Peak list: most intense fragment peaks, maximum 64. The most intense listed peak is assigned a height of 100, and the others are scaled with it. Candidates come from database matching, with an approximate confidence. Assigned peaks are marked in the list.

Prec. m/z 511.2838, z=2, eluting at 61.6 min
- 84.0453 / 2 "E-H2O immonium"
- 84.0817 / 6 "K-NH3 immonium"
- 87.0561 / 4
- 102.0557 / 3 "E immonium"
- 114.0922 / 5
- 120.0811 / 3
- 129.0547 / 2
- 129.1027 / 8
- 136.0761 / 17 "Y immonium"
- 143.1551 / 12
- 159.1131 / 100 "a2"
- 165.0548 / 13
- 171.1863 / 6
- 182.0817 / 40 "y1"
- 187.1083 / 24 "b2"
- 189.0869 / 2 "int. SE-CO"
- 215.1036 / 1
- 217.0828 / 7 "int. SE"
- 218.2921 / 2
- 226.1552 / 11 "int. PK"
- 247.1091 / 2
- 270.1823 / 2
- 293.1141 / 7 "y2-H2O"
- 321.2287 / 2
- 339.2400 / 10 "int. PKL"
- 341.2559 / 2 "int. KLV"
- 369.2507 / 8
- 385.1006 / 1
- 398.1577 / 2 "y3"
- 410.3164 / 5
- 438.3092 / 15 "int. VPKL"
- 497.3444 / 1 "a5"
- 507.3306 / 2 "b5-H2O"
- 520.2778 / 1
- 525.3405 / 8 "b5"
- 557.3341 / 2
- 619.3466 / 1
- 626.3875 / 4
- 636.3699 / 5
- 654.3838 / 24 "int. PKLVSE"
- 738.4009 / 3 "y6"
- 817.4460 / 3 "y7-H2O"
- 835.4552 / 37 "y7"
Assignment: SVPKLVSEY (confidence 0.99)
Modified residues: none
Molecular formula: C47H76N10O15
Mass error: +3.8 ppm
Intensity explained: 78%
Bond coverage: 5 of 8
Source protein: Alcohol dehydrogenase class-3 (ADH5, P11766)
Protein's organism: Homo sapiens
Precursor neutral mass: 1020.553 Da
Residues the ladder does not order: S1-V2, K4-L5, S7-E8

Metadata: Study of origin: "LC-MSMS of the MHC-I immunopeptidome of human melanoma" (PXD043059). The analysed material came from Homo sapiens. Sample details: extract: MHC class I immunoprecipitated peptides. The spectra come from peptides that were not subjected to protease digestion. MS instrument: orbitrap.